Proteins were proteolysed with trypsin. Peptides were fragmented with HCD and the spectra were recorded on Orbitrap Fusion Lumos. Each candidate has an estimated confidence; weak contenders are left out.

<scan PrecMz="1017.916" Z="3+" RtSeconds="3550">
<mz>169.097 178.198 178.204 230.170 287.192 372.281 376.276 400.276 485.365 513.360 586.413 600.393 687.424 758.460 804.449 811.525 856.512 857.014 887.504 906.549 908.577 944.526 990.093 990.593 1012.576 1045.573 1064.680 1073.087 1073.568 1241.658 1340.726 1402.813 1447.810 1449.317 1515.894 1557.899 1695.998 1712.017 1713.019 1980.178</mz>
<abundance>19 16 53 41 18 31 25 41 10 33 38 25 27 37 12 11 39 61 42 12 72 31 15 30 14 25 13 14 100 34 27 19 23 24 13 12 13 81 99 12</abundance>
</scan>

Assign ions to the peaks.
376.276 is y1 +K[TMT6plex], 586.413 is y3 +PL, 811.525 is y5 +PQ, 908.577 is y6 +P, 1064.680 is y7 +R, 1402.813 is y10 +SNH, 1515.894 is y11 +L, 1712.017 is y13 +PV, 856.512 is y13^2+, 990.093 is y16^2+ +PAV, 287.192 is b1 +[TMT6plex]-G, 400.276 is b2 +L, 513.360 is b3 +L, 600.393 is b4 +S, 687.424 is b5 +S, 758.460 is b6 +A, 887.504 is b7 +E, 944.526 is b8 +G, 1073.568 is b9 +E, 1241.658 is b11 +PA, 1340.726 is b12 +V, 372.281 is a2, 485.365 is a3, 1045.573 is a9, 169.097 is int. PA, 230.170 is tag ion, 857.014 is y13^2+ isotope, 990.593 is y16^2+ isotope, 1713.019 is y13 isotope

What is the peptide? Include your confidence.
* [TMT6plex]-GLLSSAEGEPAVPVLSNHRPPQPLK[TMT6plex]	99%

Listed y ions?
y1, y3, y5, y6, y7, y10, y11, y13 and y16.

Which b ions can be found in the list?
b1, b2, b3, b4, b5, b6, b7, b8, b9, b11 and b12.

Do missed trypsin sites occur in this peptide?
Missed cleavages: none.